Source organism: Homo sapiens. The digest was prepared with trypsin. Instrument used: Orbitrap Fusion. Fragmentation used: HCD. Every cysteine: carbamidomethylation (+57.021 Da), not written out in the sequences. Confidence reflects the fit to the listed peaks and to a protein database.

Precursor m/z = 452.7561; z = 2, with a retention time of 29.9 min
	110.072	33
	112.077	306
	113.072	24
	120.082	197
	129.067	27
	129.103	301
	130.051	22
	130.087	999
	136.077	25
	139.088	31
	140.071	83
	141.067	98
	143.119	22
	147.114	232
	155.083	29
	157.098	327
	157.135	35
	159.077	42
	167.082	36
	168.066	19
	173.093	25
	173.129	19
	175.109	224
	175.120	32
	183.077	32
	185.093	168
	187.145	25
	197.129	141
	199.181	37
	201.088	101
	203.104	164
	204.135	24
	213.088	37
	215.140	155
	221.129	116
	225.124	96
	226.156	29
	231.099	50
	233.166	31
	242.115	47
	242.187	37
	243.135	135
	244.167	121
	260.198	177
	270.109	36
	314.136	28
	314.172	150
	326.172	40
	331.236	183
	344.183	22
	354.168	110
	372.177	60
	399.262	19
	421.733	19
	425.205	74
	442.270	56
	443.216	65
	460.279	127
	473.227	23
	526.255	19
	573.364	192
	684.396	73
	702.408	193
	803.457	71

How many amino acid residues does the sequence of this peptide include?
8 residues in total.

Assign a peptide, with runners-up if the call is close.
TTELEALK (confidence 99%)

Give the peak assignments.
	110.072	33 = unassigned
	112.077	306 = unassigned
	113.072	24 = unassigned
	120.082	197 = unassigned
	129.067	27 = unassigned
	129.103	301 = y1-H2O
	130.051	22 = unassigned
	130.087	999 = y1-NH3
	136.077	25 = unassigned
	139.088	31 = unassigned
	140.071	83 = unassigned
	141.067	98 = unassigned
	143.119	22 = unassigned
	147.114	232 = y1
	155.083	29 = unassigned
	157.098	327 = unassigned
	157.135	35 = unassigned
	159.077	42 = unassigned
	167.082	36 = unassigned
	168.066	19 = unassigned
	173.093	25 = internal-EA-CO
	173.129	19 = unassigned
	175.109	224 = a2
	175.120	32 = unassigned
	183.077	32 = internal-EA-H2O
	185.093	168 = b2-H2O
	187.145	25 = unassigned
	197.129	141 = unassigned
	199.181	37 = unassigned
	201.088	101 = internal-EA
	203.104	164 = b2
	204.135	24 = unassigned
	213.088	37 = internal-TE-H2O
	215.140	155 = internal-EL-CO
	221.129	116 = unassigned
	225.124	96 = internal-EL-H2O
	226.156	29 = unassigned
	231.099	50 = internal-TE
	233.166	31 = unassigned
	242.115	47 = unassigned
	242.187	37 = y2-H2O
	243.135	135 = internal-EL
	244.167	121 = unassigned
	260.198	177 = y2
	270.109	36 = unassigned
	314.136	28 = b3-H2O
	314.172	150 = internal-LEA
	326.172	40 = internal-TEL-H2O
	331.236	183 = y3
	344.183	22 = internal-TEL
	354.168	110 = internal-ELE-H2O
	372.177	60 = internal-ELE
	399.262	19 = unassigned
	421.733	19 = unassigned
	425.205	74 = unassigned
	442.270	56 = y4-H2O
	443.216	65 = internal-ELEA
	460.279	127 = y4
	473.227	23 = internal-TELE
	526.255	19 = unassigned
	573.364	192 = y5
	684.396	73 = y6-H2O
	702.408	193 = y6
	803.457	71 = y7

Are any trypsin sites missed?
No.

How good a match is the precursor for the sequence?
m/z calculated: 452.7529. Resulting error: +7.0 ppm.

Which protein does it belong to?
Neurofilament heavy polypeptide (NEFH, P12036), residues 329 to 336.

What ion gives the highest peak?
The peak at m/z 130.087 is assigned to y1-NH3, which represents the last residue (K), charge 1+ after loss of ammonia.